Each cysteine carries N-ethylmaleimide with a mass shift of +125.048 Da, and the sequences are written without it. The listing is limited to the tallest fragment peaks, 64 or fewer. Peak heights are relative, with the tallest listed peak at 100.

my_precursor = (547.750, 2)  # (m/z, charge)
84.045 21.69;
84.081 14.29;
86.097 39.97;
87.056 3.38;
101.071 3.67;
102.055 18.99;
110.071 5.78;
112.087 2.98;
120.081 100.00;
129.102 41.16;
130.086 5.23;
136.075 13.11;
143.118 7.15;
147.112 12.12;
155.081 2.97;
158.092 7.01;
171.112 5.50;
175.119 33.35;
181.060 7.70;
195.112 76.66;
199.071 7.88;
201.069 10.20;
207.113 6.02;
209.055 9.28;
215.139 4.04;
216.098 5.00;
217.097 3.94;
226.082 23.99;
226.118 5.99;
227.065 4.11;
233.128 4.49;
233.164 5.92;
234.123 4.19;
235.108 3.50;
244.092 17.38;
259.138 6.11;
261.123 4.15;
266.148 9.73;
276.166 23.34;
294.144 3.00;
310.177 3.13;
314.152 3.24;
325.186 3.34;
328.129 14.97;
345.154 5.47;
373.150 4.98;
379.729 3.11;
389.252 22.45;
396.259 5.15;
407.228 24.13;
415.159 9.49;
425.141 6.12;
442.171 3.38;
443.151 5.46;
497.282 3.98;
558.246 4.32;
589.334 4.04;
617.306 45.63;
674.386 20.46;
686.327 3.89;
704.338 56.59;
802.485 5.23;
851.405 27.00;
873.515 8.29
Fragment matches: 84.045 E-H2O immonium; 86.097 L/I immonium; 87.056 N immonium; 102.055 a1+; 112.087 R-NH3 immonium; 120.081 F immonium; 158.092 y1-NH3+; 175.119 y1+; 207.113 int FS-CO; 215.139 int LT; 216.098 a2+; 217.097 int FS-H2O; 226.082 b2-H2O+; 227.065 b2-NH3+; 235.108 int FS; 244.092 b2+; 259.138 y2-NH3+; 276.166 y2+; 373.150 b3-H2O+; 389.252 y3+; 617.306 y4+; 686.327 y5-H2O+; 704.338 y5+; 851.405 y6+
Top candidate: ENFSCLTR - 0.99
Modified residues: only the fixed ones
Chemical formula: C46H71N13O16S
Monoisotopic mass: 1093.4862 Da
Matched intensity: 55%
Bonds covered: 6 of 7
Protein: Malate dehydrogenase, cytoplasmic (Mdh1, O88989)
Protein positions: 150-157
Organism: Rattus norvegicus
Precursor neutral mass: 1093.485 Da
Order not shown by the fragments: E1-N2

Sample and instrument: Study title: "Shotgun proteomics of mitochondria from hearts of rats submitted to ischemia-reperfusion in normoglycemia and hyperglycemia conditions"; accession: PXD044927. Biological source: Rattus norvegicus. The sample: material: cardiac mitochondria; treatment: ex vivo ischemia-reperfusion; medium: hyperglycemic Krebs-Henseleit buffer. The sample was digested using trypsin. Instrument used: Q Exactive HF.